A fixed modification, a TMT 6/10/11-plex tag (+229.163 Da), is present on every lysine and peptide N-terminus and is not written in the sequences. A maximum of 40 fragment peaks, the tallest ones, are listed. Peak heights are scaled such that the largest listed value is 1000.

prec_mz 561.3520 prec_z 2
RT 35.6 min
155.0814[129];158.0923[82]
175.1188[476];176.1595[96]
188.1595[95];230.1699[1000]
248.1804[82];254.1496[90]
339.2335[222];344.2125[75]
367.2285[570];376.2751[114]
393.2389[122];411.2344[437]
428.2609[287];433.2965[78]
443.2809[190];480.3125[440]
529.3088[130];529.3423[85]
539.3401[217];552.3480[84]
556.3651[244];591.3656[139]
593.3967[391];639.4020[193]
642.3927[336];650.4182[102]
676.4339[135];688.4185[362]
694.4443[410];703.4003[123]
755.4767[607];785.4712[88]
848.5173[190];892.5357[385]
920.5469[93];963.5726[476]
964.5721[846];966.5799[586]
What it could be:
1. HLLTPGVR: 0.99
Chemical formula: C48[13C]4H89N14[15N]O12; Theoretical neutral mass: 1120.6920 Da; Precursor mass error: -2.2 ppm; Matched intensity: 56%; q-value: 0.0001; Observed mass: 1120.689 Da
Explained peaks: {"internal PG": 155.0814, "y1-NH3": 158.0923, "y1": 175.1188, "tag ion": 230.1699, "internal PGV": 254.1496, "a1": 339.2335, "b1": 367.2285, "y4-NH3": 411.2344, "y4": 428.2609, "b2": 480.3125, "y5": 529.3088, "precursor-H2O(2+)": 552.3480, "b3": 593.3967, "y6": 642.3927, "b4-H2O": 676.4339, "b4": 694.4443, "y7": 755.4767, "b6": 848.5173}

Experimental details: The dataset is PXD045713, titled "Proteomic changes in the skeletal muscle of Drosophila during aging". Derived from Drosophila melanogaster. Recorded for this sample: run type: fraction series; strain: w1118; material: thorax (skeletal muscle), male; mixed conditions: age 1 week and 8 weeks; fraction: 6. The protease used was trypsin. Instrument and fragmentation method: Orbitrap Fusion, HCD.